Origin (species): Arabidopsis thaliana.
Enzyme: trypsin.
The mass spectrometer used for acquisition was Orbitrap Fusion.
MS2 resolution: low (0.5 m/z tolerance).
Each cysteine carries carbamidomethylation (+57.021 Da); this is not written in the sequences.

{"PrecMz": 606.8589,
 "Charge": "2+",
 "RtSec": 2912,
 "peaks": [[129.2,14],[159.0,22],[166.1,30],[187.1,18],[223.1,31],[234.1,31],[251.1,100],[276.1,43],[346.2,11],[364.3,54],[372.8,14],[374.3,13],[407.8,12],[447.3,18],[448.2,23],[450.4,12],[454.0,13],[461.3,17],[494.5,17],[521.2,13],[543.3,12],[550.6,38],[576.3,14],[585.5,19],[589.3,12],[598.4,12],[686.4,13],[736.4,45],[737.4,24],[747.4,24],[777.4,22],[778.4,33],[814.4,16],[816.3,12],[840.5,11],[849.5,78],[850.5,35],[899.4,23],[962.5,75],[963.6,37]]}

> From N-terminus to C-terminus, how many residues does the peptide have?
Number of residues: 11.

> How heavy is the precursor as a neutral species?
Applying (m/z − 1.00728) × 2 yields 1211.703 Da.

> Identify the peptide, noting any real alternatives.
IHILGAFSNIK
Chance of being right: 99%

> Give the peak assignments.
b2 251.1 | y8 849.5 | y9 962.5 | b3 364.3 | y7 736.4 | y10++ 550.6 | y9 isotope 963.6 | y8 isotope 850.5 | a2 223.1 | y7 isotope 737.4 | y4 461.3 | y1-H2O 129.2 | y3 374.3 | b3-H2O 346.2

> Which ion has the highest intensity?
That's b2 at m/z 251.1, in other words the first 2 residues (IH), charge 1+.

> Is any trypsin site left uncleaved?
Zero missed sites.

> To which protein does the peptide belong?
At3g13230 (At3g13230, Q9LTU6), residues 174 to 184.